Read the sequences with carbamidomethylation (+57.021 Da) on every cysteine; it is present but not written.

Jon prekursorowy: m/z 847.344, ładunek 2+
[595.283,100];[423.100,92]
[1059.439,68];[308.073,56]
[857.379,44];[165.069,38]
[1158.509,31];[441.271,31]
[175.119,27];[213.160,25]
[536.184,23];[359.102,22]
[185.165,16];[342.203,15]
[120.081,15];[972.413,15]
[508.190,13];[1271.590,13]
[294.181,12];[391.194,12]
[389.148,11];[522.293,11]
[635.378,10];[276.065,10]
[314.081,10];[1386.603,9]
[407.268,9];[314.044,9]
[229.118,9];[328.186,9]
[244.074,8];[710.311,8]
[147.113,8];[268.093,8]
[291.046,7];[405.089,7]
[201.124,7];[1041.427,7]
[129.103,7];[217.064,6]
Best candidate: M[+15.9949]CDLVSDFDGFSER
Assignment confidence: 99%
Elemental formula: C70H104N18O27S2
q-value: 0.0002
Organism: Mus musculus
Peak labels: 120.08 -> imm. F, 175.12 -> y1, 185.17 -> int LV-CO, 201.12 -> int DL-CO, 213.16 -> int LV, 229.12 -> int DL, 244.07 -> b2-CH4SO, 276.07 -> int CD, 308.07 -> b2, 328.19 -> int DLV, 359.10 -> b3-CH4SO, 389.15 -> int CDL, 391.19 -> y3, 405.09 -> b3-H2O, 423.10 -> b3, 508.19 -> a4, 536.18 -> b4, 595.28 -> y5, 710.31 -> y6, 857.38 -> y7, 972.41 -> y8, 1041.43 -> y9-H2O, 1059.44 -> y9, 1158.51 -> y10, 1271.59 -> y11

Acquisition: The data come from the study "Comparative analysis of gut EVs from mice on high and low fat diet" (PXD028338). The specimen is from Mus musculus. Proteolytic enzyme: trypsin. Spectrometer: Q Exactive HF.